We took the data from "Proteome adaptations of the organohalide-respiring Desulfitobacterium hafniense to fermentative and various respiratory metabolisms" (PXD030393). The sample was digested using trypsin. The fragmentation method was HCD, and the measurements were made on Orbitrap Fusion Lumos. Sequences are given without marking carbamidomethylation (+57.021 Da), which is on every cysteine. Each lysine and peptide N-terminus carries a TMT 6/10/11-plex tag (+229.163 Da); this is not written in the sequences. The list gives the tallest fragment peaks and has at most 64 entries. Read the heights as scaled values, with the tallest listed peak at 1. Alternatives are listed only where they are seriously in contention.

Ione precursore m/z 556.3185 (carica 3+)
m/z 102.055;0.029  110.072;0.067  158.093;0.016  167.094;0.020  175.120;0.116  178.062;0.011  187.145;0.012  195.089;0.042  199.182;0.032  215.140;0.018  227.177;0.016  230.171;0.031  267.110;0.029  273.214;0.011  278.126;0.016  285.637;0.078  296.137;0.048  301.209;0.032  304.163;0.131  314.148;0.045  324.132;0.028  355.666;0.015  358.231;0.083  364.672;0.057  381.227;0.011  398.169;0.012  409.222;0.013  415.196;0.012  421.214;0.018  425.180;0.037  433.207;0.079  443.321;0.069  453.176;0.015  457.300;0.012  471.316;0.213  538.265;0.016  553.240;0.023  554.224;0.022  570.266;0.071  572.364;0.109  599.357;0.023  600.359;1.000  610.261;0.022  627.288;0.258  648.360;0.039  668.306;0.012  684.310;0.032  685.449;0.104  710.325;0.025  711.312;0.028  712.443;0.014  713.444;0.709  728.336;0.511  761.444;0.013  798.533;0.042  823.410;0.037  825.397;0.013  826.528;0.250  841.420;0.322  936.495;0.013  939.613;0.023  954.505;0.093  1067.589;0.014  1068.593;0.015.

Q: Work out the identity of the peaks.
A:
y1	175.120
y2	304.163
y3	433.207
y4	570.266
y4^2	285.637
y5	627.288
y5^2	314.148
y6	728.336
y6^2	364.672
y7	841.420
y7^2	421.214
y8	954.505
y9	1067.589
b1	301.209
b2	358.231
b3	471.316
b4	600.359
b5	713.444
b6	826.528
b7	939.613
y1-17	158.093
y3-18	415.196
y4-17	553.240
y5-17	610.261
y6-18	710.325
y6-17	711.312
y6-18^2	355.666
y7-18	823.410
y8-18	936.495
a1	273.214
a3	443.321
a4	572.364
a5	685.449
a6	798.533
int(GH-28)	167.094
int(LT-28)	187.145
int(GH)	195.089
int(LL-28)	199.182
int(LT)	215.140
int(LL)	227.177
int(HE)	267.110
int(TGH-18)	278.126
int(TGH)	296.137
int(GHE)	324.132
int(LTGH)	409.222
int(TGHE)	425.180
int(GHEE)	453.176
Imm-E	102.055
Imm-H	110.072
whole tag	230.171
y9 iso1	1068.593

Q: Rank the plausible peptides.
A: AGLELLLTGHEER (very high, 99%)

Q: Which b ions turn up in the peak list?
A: b1, b2, b3, b4, b5, b6 and b7.

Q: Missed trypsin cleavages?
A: None.

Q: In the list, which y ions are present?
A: y1, y2, y3, y4, y5, y6, y7, y8 and y9.

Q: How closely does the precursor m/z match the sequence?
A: That is an error of +5.0 ppm, since the calculated m/z is 556.3157.